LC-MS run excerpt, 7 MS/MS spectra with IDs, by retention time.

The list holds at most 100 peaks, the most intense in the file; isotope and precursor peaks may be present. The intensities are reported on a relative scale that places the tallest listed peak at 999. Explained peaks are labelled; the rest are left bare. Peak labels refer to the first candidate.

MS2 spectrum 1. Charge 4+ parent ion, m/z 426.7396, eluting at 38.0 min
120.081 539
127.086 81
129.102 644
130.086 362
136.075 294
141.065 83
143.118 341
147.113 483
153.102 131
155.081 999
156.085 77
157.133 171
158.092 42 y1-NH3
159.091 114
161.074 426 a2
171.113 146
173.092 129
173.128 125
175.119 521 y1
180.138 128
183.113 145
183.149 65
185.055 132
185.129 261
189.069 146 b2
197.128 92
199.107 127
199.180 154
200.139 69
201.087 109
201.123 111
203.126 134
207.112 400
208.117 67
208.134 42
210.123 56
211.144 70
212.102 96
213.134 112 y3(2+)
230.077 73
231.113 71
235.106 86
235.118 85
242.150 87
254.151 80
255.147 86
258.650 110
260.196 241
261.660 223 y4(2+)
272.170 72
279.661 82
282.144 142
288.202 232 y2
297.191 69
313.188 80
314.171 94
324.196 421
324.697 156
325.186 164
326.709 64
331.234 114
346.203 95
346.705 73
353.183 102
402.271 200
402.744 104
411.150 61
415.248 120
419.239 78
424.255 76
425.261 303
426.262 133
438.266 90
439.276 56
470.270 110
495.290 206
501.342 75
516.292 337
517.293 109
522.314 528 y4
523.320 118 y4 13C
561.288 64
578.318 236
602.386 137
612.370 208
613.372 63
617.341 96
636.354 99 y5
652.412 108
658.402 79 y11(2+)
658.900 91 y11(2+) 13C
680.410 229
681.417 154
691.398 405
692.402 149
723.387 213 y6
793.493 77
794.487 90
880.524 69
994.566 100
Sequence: GMAEIRPLLSNPHIR
Probability correct: 99%
Next best: none
Elemental formula: C74H126N24O20S | Bond coverage: 8 of 14 | Protein's organism: Phaeodactylum tricornutum | Neutral mass: 1702.929 Da

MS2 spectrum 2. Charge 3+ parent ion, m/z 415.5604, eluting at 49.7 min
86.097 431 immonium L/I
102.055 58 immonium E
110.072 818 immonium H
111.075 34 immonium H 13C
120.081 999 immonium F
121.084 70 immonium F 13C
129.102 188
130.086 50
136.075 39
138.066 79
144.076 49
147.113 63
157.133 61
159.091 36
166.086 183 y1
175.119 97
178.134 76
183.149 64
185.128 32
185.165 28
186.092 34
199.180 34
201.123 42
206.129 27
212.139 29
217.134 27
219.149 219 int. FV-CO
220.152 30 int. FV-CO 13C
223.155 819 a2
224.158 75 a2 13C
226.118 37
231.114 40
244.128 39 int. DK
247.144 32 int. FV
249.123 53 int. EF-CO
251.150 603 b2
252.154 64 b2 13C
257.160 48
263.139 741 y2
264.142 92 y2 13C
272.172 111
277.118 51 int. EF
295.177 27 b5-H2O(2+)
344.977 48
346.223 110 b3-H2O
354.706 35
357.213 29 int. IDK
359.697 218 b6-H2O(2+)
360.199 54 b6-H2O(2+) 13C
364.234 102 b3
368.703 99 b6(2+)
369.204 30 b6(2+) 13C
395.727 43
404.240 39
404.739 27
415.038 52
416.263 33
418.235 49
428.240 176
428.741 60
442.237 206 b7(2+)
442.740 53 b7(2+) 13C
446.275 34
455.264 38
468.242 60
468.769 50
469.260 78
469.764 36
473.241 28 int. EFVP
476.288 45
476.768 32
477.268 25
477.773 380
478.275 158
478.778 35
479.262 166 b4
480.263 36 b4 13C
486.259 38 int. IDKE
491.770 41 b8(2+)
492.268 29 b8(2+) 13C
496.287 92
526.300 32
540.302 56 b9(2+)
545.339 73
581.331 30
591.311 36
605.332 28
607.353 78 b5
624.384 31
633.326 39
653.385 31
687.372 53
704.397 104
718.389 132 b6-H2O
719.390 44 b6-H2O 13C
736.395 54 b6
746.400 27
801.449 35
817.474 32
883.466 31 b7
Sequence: HIIDKEFVPF
Probability correct: 99%
Next best: none
Elemental formula: C61H89N13O15 | Bond coverage: 8 of 9 | Protein's organism: Phaeodactylum tricornutum | Neutral mass: 1243.659 Da

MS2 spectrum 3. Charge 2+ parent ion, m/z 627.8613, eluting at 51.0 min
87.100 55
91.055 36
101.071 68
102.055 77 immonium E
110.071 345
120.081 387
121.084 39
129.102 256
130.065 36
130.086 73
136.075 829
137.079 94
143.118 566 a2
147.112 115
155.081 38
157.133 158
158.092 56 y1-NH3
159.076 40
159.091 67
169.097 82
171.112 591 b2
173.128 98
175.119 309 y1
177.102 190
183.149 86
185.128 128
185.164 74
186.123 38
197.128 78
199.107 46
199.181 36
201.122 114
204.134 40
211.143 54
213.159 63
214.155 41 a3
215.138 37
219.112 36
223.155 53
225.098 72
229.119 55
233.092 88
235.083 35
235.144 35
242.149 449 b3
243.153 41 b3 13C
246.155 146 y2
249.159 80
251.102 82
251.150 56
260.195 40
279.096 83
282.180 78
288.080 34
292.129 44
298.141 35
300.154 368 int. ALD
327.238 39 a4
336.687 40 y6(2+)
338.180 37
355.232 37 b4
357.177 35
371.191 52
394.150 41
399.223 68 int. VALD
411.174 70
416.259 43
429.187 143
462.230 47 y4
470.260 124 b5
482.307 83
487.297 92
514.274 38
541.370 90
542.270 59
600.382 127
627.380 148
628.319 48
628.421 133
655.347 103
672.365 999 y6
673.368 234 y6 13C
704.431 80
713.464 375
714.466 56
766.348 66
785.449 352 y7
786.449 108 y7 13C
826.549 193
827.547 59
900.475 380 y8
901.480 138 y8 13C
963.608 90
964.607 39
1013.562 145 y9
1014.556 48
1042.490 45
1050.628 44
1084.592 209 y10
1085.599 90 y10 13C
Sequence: AVALDIPISEAR
Probability correct: 90%
Next best: none
Elemental formula: C55H95N15O18 | Bond coverage: 8 of 11 | Protein's organism: Phaeodactylum tricornutum | Neutral mass: 1253.708 Da

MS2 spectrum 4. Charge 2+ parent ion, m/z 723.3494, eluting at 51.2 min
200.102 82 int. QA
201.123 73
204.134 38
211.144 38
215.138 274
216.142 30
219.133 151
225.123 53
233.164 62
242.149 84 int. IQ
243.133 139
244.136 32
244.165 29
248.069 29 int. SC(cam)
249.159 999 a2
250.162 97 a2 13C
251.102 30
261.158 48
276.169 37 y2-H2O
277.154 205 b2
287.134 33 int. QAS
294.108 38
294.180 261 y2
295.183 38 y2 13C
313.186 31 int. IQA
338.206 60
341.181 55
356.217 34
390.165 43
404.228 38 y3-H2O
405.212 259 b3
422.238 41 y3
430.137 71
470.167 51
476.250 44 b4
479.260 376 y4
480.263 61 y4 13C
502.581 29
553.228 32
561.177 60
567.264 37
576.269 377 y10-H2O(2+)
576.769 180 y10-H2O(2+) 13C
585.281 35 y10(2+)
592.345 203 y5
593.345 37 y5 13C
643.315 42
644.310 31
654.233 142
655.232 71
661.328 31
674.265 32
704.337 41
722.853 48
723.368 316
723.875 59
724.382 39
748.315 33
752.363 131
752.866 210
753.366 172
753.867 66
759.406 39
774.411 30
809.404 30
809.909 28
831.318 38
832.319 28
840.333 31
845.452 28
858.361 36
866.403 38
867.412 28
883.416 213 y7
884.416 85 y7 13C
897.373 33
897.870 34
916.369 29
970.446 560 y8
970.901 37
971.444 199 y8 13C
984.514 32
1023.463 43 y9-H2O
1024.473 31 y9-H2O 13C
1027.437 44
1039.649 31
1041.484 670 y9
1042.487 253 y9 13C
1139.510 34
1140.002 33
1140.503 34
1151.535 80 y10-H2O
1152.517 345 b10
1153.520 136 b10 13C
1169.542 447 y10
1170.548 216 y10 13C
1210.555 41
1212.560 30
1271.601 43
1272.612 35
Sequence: YIQASC(cam)MLGQFK
Probability correct: 99%
Next best: none
Elemental formula: C64H100N16O18S2 | Bond coverage: 8 of 11 | Protein's organism: Phaeodactylum tricornutum | Neutral mass: 1444.684 Da

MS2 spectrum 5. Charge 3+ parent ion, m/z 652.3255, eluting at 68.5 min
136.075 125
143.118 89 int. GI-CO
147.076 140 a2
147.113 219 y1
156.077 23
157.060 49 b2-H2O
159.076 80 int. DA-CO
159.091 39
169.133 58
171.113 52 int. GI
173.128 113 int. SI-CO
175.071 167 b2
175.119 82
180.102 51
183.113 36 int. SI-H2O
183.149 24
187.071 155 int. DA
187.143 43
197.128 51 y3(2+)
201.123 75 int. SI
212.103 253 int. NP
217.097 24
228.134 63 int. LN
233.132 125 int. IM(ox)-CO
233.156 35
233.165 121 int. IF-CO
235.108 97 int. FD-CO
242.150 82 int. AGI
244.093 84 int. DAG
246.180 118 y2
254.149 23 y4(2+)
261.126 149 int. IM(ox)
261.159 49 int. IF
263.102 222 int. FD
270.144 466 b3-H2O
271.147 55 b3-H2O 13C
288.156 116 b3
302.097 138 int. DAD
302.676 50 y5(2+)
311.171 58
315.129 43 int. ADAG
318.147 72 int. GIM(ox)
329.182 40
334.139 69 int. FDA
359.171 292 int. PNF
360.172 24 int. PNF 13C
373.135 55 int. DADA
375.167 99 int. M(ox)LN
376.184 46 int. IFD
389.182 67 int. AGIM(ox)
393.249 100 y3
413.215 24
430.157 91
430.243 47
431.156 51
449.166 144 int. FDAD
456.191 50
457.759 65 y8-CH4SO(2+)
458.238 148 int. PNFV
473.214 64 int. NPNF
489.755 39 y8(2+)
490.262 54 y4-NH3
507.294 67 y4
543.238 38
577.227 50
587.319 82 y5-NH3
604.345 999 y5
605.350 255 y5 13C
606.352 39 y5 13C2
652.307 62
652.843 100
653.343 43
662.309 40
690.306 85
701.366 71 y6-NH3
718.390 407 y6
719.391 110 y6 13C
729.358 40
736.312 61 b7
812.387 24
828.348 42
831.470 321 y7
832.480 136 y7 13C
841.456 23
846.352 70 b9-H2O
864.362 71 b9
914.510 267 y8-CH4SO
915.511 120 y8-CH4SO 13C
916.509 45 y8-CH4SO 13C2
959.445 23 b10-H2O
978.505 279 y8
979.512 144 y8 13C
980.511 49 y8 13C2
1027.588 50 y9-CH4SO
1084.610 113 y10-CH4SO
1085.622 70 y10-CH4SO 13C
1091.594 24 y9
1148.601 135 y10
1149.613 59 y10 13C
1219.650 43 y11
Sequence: SSIFDADAGIM(ox)LNPNFVK
Probability correct: 99%
Next best: none
Elemental formula: C87H135N21O28S | Bond coverage: 13 of 17 | Protein's organism: Phaeodactylum tricornutum | Neutral mass: 1953.955 Da

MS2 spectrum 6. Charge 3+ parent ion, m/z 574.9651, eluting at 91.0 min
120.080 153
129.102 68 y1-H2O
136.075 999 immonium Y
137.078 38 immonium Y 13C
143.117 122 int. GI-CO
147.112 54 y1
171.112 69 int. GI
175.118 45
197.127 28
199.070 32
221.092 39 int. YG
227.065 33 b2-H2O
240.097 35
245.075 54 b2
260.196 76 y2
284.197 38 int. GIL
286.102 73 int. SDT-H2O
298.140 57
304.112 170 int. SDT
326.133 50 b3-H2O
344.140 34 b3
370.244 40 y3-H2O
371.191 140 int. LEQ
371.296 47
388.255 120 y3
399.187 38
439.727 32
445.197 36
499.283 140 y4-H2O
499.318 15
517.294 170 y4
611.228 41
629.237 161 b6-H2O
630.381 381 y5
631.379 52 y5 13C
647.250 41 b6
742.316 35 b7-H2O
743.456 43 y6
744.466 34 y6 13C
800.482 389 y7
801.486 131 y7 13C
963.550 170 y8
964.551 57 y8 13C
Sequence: EDVSDTLYGILEQLK
Probability correct: 99%
Next best: none
Elemental formula: C76H123N17O28 | Bond coverage: 11 of 14 | Protein's organism: Phaeodactylum tricornutum | Neutral mass: 1721.873 Da

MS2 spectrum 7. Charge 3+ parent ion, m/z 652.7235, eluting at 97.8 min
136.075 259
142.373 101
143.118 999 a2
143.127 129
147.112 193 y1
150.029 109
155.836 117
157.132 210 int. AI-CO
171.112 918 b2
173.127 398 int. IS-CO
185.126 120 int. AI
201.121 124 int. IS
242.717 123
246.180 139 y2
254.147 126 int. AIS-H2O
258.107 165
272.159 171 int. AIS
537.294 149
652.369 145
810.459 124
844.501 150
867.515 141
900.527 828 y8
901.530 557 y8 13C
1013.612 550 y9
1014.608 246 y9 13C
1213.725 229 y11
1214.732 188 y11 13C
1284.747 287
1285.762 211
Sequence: VAISTSIASLLGFLSHIVK
Probability correct: 90%
Next best: none
Elemental formula: C91H154N22O25 | Bond coverage: 6 of 18 | Protein's organism: Phaeodactylum tricornutum | Neutral mass: 1955.149 Da

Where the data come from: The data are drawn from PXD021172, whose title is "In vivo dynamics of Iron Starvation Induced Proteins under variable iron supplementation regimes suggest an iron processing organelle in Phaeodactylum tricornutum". Taxonomy: Phaeodactylum tricornutum. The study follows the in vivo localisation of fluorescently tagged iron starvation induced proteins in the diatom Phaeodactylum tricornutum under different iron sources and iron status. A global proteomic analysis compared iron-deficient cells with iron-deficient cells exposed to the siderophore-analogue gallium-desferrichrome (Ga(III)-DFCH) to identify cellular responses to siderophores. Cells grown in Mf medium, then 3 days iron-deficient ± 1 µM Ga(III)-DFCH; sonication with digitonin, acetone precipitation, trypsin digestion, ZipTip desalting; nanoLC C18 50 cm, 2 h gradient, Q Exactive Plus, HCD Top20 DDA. The sample: material: cells. Proteins were cut into peptides with trypsin. Spectra from Q Exactive Plus.